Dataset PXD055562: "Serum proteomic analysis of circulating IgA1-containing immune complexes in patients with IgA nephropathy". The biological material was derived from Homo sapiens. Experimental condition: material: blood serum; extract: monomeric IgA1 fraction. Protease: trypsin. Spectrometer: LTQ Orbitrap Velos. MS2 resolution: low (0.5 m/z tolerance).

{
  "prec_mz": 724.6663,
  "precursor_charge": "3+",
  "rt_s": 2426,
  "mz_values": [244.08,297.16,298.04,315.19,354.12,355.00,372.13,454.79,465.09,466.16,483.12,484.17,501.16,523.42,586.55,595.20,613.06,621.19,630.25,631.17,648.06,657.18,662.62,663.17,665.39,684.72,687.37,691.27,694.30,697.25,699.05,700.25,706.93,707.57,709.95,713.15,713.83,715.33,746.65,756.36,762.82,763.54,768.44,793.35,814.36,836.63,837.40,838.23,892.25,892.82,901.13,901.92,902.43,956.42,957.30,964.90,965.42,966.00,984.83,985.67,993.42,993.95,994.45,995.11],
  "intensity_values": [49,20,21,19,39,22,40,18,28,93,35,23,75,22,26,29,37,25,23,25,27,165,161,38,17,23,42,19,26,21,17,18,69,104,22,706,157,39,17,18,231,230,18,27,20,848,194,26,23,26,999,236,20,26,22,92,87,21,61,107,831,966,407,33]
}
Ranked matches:
#1 GEGQEFSITCLVDEEEMKK	0.90
Mods: none
Molecular formula: C91H146N22O35S2
Calculated mass: 2170.9762 Da
Error: +0.4 ppm
Matched intensity: 47%
Protein match: Inter-alpha-trypsin inhibitor heavy chain H1 (ITIH1, P19827)
Species: Homo sapiens
Measured neutral mass: 2170.977 Da
Specificity: one end was not made by the enzyme
Peak annotations:
793.35 y6
762.82 y13 2+
836.63 y14 2+
901.13 y15 2+
964.90 y16 2+
993.95 y17 2+
244.08 b3
372.13 b4
501.16 b5
354.12 b4-H2O
483.12 b5-H2O
630.25 b6-H2O
631.17 b6-NH3
466.16 b9-H2O 2+
662.62 y11 2+ or y17 3+